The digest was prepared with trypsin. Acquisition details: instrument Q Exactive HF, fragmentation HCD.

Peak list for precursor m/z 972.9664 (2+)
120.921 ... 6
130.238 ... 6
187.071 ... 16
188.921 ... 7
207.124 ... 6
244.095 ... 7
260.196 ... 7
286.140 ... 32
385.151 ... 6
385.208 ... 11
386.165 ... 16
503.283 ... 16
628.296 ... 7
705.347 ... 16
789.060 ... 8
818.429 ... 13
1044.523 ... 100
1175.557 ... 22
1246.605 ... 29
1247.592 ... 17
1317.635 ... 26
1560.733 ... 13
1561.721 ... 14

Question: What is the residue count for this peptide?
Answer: Its length is 18 residues.

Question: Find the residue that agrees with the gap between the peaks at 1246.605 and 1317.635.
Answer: Subtraction gives 71.030, which matches the residue mass of alanine (A) (71.037).

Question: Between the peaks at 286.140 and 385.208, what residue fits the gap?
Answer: The gap amounts to 99.068; the matching residue is valine (V) at residue mass 99.068.

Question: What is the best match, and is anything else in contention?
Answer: GEVVNEAAMPELSDDQLK (confidence 99%)

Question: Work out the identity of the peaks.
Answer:
260.196  y2
503.283  y4
705.347  y6
818.429  y7
1044.523  y9
1175.557  y10
1246.605  y11
1317.635  y12
1560.733  y14
187.071  b2
286.140  b3
385.208  b4
628.296  b6
244.095  int NE
386.165  int NEAA

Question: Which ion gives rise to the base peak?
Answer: m/z 1044.523 = y9; the last 9 residues (PELSDDQLK), charge 1+.

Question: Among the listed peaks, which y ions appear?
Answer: y2, y4, y6, y7, y9, y10, y11, y12 and y14.

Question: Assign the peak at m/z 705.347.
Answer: m/z: 705.347 | Ion: y6 | Description: the last 6 residues (SDDQLK), charge 1+